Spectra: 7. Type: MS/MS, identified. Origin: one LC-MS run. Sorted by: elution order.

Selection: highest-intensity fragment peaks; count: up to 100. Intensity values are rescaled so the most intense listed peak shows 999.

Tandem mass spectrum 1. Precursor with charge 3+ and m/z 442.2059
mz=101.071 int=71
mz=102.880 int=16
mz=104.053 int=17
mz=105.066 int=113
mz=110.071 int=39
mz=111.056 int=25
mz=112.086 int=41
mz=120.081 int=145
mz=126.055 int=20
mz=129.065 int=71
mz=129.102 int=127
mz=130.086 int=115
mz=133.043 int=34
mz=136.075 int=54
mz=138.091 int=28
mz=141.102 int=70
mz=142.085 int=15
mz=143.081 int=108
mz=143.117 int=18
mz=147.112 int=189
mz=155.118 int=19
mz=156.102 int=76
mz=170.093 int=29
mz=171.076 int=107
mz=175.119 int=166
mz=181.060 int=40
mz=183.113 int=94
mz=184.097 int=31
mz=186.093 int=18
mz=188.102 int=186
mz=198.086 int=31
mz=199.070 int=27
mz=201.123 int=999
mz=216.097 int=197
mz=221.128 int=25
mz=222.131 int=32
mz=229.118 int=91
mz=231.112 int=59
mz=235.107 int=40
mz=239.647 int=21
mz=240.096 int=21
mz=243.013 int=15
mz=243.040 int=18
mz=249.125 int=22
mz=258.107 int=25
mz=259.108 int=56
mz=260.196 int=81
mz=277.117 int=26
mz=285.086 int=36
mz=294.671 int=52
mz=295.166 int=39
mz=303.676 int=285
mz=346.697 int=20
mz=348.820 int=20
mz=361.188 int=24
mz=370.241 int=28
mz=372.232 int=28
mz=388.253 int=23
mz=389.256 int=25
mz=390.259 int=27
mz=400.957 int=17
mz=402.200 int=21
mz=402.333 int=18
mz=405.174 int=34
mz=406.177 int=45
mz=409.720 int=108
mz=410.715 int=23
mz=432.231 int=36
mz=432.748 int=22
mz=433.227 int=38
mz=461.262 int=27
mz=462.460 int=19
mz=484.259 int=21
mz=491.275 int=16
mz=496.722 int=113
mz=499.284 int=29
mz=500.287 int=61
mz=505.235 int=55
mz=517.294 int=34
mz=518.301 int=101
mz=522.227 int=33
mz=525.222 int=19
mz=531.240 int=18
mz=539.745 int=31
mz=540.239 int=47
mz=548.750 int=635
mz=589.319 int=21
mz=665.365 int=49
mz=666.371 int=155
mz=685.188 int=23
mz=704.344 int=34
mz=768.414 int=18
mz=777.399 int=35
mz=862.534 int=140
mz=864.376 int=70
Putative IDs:
1. DLSQC[Carbamidomethyl]DQFRR (prob. 0.99)
Modifications: carbamidomethylation on C5
Precursor mass error: -2.3 ppm
Neutral mass: 1323.596 Da
Peak labels:
- y1, 175.119
- y3^2, 239.647
- y4^2, 303.676
- y5^2, 361.188
- y7^2, 505.235
- y8^2, 548.750
- b2, 229.118
- y3-NH3, 461.262
- y4-NH3, 589.319
- y4-NH3^2, 295.166
- y5-NH3, 704.344
- y6-NH3, 864.376
- y7-NH3^2, 496.722
- y8-H2O^2, 539.745
- y8-NH3^2, 540.239
- a2, 201.123
- int(SQ-CO), 188.102
- int(SQ-H2O), 198.086
- int(SQ), 216.097
- imm. Q, 101.071
- imm. R-NH3, 112.086
- imm. F, 120.081
- imm. C(cam), 133.043

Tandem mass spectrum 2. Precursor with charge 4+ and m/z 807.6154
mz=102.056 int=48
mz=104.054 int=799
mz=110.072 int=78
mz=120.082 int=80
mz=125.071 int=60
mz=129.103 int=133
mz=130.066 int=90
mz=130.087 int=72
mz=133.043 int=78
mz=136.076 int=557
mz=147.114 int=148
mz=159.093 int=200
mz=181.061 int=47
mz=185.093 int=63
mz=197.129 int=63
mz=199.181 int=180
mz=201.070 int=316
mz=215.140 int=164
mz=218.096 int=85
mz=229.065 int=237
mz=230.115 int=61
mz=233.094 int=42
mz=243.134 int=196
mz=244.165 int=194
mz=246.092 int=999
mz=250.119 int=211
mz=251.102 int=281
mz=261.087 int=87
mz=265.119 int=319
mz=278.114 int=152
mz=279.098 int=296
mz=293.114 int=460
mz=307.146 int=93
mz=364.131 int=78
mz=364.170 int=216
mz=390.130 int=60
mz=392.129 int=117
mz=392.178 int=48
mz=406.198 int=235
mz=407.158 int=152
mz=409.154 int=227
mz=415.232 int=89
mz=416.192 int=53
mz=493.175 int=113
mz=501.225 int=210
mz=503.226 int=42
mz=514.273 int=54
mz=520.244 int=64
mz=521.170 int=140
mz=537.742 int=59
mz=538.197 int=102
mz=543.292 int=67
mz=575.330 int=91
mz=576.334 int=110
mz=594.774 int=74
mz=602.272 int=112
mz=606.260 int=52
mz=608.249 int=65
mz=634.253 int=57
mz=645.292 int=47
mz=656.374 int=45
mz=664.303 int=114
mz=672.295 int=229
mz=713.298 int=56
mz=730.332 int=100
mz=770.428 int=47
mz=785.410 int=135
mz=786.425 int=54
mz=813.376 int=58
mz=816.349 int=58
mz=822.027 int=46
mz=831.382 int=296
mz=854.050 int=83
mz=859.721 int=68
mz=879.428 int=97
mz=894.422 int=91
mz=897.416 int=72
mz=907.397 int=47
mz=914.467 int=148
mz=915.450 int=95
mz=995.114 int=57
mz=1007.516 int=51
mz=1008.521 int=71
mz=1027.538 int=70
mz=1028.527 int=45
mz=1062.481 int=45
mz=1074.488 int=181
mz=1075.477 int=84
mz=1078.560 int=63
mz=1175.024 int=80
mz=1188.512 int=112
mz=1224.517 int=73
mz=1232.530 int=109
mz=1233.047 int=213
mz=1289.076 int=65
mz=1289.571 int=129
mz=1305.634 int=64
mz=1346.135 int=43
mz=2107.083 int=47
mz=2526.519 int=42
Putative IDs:
1. MNYELLDSNARPTATC[Carbamidomethyl]TTNGWTQTHGC[Carbamidomethyl]K (prob. 0.99)
Modifications: carbamidomethylation on C16 and carbamidomethylation on C27
Precursor mass error: +2.9 ppm
Neutral mass: 3226.432 Da
Peak labels:
- y1, 147.114
- y2, 307.146
- y3, 364.170
- y4, 501.225
- y5, 602.272
- y6, 730.332
- y7, 831.382
- y7^2, 416.192
- y9, 1074.488
- y9^2, 537.742
- y10, 1188.512
- y10^2, 594.774
- y11, 1289.571
- y11^2, 645.292
- y21^2, 1175.024
- y22^2, 1232.530
- y22^3, 822.027
- y23^2, 1289.076
- y23^3, 859.721
- y24^3, 897.416
- b2, 246.092
- b3, 409.154
- b4, 538.197
- y1-H2O, 129.103
- y1-NH3, 130.087
- y6-NH3, 713.298
- y7-H2O, 813.376
- b2-NH3, 229.065
- b3-NH3, 392.129
- b4-NH3, 521.170
- b5-NH3, 634.253
- a2, 218.096
- int(EL-CO), 215.140
- int(TQ), 230.115
- int(EL), 243.134
- int(NY-CO), 250.119
- int(YE-CO), 265.119
- int(NY), 278.114
- int(YE), 293.114
- int(YEL), 406.198
- int(NYE), 407.158
- int(NYEL), 520.244
- imm. E, 102.056
- imm. M, 104.054
- imm. H, 110.072
- imm. C(cam), 133.043
- imm. Y, 136.076
- imm. W, 159.093

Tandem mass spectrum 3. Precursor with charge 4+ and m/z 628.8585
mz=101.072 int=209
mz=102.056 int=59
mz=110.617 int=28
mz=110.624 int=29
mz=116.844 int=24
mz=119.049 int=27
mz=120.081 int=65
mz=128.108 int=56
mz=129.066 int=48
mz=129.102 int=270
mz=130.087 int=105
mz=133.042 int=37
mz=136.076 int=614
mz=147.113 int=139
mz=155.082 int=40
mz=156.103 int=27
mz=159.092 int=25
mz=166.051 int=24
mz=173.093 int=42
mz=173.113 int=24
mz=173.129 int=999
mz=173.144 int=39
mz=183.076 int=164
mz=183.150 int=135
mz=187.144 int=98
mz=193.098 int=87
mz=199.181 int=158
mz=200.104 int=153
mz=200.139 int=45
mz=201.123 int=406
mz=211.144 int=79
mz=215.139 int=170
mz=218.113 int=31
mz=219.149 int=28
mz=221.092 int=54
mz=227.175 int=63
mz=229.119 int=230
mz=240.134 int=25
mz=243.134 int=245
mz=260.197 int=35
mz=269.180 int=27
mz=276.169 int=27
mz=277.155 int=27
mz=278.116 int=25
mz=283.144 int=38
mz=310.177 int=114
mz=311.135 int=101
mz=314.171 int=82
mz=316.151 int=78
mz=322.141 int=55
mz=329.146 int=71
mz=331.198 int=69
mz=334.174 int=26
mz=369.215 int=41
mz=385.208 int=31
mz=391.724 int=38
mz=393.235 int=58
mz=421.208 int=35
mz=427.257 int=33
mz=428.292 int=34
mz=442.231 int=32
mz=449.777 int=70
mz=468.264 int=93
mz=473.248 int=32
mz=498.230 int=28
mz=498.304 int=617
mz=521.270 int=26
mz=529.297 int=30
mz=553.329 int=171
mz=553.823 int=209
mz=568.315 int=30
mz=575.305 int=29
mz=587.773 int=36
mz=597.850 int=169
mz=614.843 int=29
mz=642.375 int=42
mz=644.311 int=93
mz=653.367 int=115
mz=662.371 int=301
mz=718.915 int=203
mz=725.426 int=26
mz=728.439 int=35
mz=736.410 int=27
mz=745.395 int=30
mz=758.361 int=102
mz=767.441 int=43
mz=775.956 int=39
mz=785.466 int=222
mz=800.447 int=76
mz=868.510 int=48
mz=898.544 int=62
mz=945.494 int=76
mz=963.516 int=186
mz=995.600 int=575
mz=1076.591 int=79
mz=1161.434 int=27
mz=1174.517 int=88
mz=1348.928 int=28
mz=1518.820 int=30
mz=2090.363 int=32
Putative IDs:
1. AKVETITGYLIEAQPLGGSRPAIK (prob. 0.99)
Modifications: none
Precursor mass error: -0.5 ppm
Neutral mass: 2511.405 Da
Peak labels:
- y1, 147.113
- y2, 260.197
- y4, 428.292
- y7, 728.439
- y8, 785.466
- y8^2, 393.235
- y9, 898.544
- y9^2, 449.777
- y10, 995.600
- y10^2, 498.304
- y12^2, 597.850
- y13^2, 662.371
- y14^2, 718.915
- b2, 200.139
- b5, 529.297
- b6, 642.375
- b8, 800.447
- b9, 963.516
- b10, 1076.591
- y1-H2O, 129.102
- y1-NH3, 130.087
- y11-H2O^2, 553.329
- y11-NH3^2, 553.823
- y13-H2O^2, 653.367
- b7-H2O, 725.426
- b8-H2O^2, 391.724
- b9-H2O, 945.494
- int(PL-CO), 183.150
- int(TI-CO), 187.144
- int(GY-CO), 193.098
- int(LI-CO), 199.181
- int(AQ), 200.104
- int(VE-CO), 201.123
- int(PL), 211.144
- int(TI), 215.139
- int(GY), 221.092
- int(LI), 227.175
- int(VE), 229.119
- int(IE), 243.134
- int(YL), 277.155
- int(EAQ-H2O), 311.135
- int(IEA), 314.171
- int(TGY), 322.141
- int(EAQ), 329.146
- int(GYL), 334.174
- int(LIEA), 427.257
- int(IEAQ), 442.231
- int(PLGGSR), 568.315
- imm. Q, 101.072
- imm. E, 102.056
- imm. Y, 136.076

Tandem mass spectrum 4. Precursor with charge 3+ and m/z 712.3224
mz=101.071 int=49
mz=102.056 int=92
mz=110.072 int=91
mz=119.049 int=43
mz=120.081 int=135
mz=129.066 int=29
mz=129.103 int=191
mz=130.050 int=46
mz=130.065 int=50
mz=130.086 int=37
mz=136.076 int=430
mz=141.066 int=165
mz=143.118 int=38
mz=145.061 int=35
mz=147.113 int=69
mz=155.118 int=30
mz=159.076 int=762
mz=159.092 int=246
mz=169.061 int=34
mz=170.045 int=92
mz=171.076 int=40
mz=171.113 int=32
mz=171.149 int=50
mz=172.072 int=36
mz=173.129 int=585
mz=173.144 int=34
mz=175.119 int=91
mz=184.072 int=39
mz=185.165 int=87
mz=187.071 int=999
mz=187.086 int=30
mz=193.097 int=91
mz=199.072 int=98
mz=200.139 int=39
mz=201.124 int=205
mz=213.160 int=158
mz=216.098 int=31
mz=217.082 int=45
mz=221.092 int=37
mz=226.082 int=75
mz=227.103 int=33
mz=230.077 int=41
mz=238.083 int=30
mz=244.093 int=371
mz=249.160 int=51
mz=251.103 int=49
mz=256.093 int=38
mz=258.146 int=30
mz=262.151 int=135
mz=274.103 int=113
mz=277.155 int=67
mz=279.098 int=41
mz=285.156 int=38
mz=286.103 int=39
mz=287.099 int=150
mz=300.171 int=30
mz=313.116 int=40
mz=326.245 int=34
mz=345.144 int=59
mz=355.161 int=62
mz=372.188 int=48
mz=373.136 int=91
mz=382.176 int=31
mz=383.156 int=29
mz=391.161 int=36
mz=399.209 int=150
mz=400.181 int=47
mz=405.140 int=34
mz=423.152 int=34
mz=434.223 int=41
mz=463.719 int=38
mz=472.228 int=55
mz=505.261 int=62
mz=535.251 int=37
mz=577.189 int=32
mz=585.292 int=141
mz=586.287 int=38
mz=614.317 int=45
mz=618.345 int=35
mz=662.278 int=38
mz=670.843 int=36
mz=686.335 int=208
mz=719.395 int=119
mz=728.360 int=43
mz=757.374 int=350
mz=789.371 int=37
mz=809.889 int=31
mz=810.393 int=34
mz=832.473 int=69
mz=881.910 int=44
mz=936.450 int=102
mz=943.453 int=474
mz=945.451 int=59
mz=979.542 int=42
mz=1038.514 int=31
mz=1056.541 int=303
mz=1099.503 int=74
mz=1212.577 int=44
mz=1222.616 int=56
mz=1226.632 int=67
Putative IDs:
1. DAGESGYDNGIIWATWHSR (prob. 0.99)
Modifications: none
Precursor mass error: -2.4 ppm
Neutral mass: 2133.945 Da
Peak labels:
- y1, 175.119
- y2, 262.151
- y3, 399.209
- y4, 585.292
- y5, 686.335
- y6, 757.374
- y7, 943.453
- y7^2, 472.228
- y8, 1056.541
- y10, 1226.632
- y11^2, 670.843
- y12^2, 728.360
- y13^2, 809.889
- y15^2, 881.910
- b2, 187.071
- b3, 244.093
- b4, 373.136
- y7-NH3^2, 463.719
- y8-H2O, 1038.514
- b2-H2O, 169.061
- b3-H2O, 226.082
- a2, 159.076
- a3, 216.098
- int(AG-CO), 101.071
- int(AG), 129.066
- int(GI-CO), 143.118
- int(SG), 145.061
- int(GI), 171.113
- int(NG), 172.072
- int(GY-CO), 193.097
- int(ES-H2O), 199.072
- int(ES), 217.082
- int(GY), 221.092
- int(DN), 230.077
- int(YD-CO), 251.103
- int(GES-H2O), 256.093
- int(GES), 274.103
- int(YD), 279.098
- int(NGI), 285.156
- int(DNG), 287.099
- int(IW), 300.171
- int(DNGI), 400.181
- int(SGYD), 423.152
- imm. E, 102.056
- imm. H, 110.072
- imm. Y, 136.076
- imm. W, 159.092
- y13^2 iso1, 810.393

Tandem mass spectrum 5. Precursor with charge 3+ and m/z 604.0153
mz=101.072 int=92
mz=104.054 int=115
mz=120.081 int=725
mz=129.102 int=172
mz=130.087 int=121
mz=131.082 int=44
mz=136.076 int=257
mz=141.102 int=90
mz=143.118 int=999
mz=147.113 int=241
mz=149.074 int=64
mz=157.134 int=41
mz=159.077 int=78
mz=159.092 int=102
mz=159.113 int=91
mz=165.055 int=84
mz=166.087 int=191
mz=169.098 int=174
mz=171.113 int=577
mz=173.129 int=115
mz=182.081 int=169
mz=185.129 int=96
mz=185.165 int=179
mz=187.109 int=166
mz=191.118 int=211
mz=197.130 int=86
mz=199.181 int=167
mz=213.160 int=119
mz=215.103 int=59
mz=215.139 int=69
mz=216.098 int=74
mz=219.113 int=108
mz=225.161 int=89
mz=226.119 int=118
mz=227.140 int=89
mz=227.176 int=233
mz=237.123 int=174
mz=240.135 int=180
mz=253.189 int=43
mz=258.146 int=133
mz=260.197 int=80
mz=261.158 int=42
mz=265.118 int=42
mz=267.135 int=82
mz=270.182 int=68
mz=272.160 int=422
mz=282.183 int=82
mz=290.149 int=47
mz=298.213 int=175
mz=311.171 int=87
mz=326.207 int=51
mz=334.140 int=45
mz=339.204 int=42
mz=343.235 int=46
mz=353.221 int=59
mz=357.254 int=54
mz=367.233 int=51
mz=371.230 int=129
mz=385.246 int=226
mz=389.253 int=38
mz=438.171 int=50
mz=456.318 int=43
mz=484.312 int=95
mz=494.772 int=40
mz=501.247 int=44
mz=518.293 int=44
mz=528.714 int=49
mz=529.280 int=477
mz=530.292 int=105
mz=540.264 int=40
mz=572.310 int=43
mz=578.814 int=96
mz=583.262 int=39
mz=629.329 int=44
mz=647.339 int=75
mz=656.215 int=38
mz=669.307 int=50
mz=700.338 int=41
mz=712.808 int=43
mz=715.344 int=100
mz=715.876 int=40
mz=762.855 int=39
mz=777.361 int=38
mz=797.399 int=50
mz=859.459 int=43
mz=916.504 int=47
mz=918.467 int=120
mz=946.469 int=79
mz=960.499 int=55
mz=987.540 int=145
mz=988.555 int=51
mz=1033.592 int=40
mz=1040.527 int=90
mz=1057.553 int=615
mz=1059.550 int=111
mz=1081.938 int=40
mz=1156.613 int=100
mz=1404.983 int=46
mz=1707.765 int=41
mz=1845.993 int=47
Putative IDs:
1. GIVSALIVPALEEEKNK (prob. 0.99)
Modifications: none
Precursor mass error: -0.4 ppm
Neutral mass: 1809.024 Da
Peak labels:
- y1, 147.113
- y2, 261.158
- y2^2, 131.082
- y3, 389.253
- y4, 518.293
- y5, 647.339
- y8, 960.499
- y9, 1057.553
- y9^2, 529.280
- y10, 1156.613
- y10^2, 578.814
- b2, 171.113
- b3, 270.182
- y1-H2O, 129.102
- y1-NH3, 130.087
- y5-H2O, 629.329
- y9-NH3, 1040.527
- b4-H2O, 339.204
- a2, 143.118
- int(VSA-H2O), 240.135
- int(VSA), 258.146
- int(SAL), 272.160
- int(PAL), 282.183
- int(ALI), 298.213
- int(IVSA), 371.230
- int(SALI), 385.246
- int(PALEE), 540.264
- int(PALEEE), 669.307

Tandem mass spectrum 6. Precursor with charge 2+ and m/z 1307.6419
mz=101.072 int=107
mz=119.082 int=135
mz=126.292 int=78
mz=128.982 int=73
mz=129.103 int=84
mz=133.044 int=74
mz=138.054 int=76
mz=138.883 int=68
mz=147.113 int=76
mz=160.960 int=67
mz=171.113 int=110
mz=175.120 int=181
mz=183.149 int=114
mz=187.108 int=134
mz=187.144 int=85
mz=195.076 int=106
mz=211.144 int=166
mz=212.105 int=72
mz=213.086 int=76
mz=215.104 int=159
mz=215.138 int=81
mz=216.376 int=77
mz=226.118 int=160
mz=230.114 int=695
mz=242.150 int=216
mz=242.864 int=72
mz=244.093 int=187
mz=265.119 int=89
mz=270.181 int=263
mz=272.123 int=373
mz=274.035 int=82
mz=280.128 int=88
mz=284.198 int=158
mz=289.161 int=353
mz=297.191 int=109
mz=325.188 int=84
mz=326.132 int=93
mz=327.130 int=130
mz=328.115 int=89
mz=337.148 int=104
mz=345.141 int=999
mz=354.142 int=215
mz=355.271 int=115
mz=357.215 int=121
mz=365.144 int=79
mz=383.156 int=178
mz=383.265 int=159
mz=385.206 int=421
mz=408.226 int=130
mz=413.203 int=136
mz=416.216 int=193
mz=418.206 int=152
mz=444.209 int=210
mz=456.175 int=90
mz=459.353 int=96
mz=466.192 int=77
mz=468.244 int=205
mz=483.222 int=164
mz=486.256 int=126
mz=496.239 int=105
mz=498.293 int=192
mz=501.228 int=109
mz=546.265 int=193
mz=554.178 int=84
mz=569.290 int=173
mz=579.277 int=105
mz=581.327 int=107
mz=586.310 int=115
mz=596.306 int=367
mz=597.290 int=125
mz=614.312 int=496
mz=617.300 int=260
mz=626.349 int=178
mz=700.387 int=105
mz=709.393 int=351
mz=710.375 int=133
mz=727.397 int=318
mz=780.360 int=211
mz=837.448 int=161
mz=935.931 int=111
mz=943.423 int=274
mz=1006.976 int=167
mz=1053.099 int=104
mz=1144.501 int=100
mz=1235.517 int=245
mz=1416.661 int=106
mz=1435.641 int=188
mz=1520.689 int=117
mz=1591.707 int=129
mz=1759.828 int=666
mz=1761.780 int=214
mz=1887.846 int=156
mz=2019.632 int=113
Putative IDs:
1. TQDVGLLQPAGVTVYEYYAQENR (prob. 0.99)
Modifications: none
Precursor mass error: -0.7 ppm
Neutral mass: 2613.269 Da
Peak labels:
- y1, 175.120
- y2, 289.161
- y3, 418.206
- y4, 546.265
- y5, 617.300
- y6, 780.360
- y7, 943.423
- y9, 1235.517
- y11, 1435.641
- y13, 1591.707
- y15, 1759.828
- b2, 230.114
- b3, 345.141
- b4, 444.209
- b5, 501.228
- b6, 614.312
- b7, 727.397
- y16-NH3^2, 935.931
- b2-H2O, 212.105
- b2-NH3, 213.086
- b3-H2O, 327.130
- b3-NH3, 328.115
- b5-H2O, 483.222
- b6-H2O, 596.306
- b6-NH3, 597.290
- b7-H2O, 709.393
- b7-NH3, 710.375
- b8-H2O, 837.448
- a4, 416.216
- int(GL), 171.113
- int(DV-CO), 187.108
- int(DV), 215.104
- int(QP), 226.118
- int(LQ), 242.150
- int(QD), 244.093
- int(VGL), 270.181
- int(DVG), 272.123
- int(GLL), 284.198
- int(PAGV), 325.188
- int(GVTV), 357.215
- int(VGLL), 383.265
- int(DVGL), 385.206
- int(YEY), 456.175
- imm. Q, 101.072

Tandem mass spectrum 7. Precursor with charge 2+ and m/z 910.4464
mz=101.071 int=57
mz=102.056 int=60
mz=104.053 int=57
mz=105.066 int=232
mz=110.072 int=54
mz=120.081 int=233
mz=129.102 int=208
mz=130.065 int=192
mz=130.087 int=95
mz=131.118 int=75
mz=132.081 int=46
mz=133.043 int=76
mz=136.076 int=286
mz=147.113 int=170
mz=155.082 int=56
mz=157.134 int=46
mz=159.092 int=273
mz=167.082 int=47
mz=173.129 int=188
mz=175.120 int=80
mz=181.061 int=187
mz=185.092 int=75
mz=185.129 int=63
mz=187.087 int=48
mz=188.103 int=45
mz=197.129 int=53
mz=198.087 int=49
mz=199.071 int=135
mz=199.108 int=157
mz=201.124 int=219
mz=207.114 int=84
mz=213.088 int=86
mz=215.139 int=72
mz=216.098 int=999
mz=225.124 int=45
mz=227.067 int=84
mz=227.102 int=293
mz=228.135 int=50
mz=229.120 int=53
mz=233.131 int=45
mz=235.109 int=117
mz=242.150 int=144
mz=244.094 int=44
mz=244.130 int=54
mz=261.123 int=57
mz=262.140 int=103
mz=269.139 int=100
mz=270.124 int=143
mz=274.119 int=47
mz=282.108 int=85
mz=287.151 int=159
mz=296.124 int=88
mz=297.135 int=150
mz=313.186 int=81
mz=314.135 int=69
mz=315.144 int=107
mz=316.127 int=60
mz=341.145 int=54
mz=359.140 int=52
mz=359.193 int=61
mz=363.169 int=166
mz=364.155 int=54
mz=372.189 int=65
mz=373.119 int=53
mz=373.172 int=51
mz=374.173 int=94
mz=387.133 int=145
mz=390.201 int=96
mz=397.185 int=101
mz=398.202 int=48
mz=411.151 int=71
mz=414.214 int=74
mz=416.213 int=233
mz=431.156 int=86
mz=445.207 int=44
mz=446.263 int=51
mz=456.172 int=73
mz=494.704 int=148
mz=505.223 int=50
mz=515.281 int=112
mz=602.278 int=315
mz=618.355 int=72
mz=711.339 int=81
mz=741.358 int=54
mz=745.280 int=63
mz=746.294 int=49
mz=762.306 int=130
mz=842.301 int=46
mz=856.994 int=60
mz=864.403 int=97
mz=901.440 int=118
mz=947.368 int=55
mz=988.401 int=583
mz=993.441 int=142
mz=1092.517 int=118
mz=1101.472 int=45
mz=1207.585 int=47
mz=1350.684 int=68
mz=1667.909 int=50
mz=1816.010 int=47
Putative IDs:
1. QWVSNLVESFDVGPDK (prob. 0.99)
Modifications: none
Precursor mass error: -0.3 ppm
Neutral mass: 1818.878 Da
Peak labels:
- y1, 147.113
- y2, 262.140
- y3, 359.193
- y4, 416.213
- y5, 515.281
- y8, 864.403
- y9, 993.441
- y10, 1092.517
- b2, 315.144
- b3, 414.214
- y1-H2O, 129.102
- y1-NH3, 130.087
- y2-H2O, 244.130
- y4-H2O, 398.202
- b2-H2O, 297.135
- b3-NH3, 397.185
- b6-NH3, 711.339
- a1, 101.071
- a2, 287.151
- precursor-H2O^2, 901.440
- imm. E, 102.056
- imm. F, 120.081
- imm. W, 159.092
Probable co-eluting peptide: SQFPESWMWEDTTLPEC[Carbamidomethyl]PDQDK (3+), giving b2 216.098, y3 390.201, y4 505.223, y5 602.278, y6 762.306, y8 988.401

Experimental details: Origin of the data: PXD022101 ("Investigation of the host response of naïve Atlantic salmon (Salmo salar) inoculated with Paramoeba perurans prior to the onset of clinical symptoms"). The sample under study is from Salmo salar. Recorded for this sample: material: blood serum. Digestion enzyme: trypsin. Run on Q Exactive, fragmented with HCD.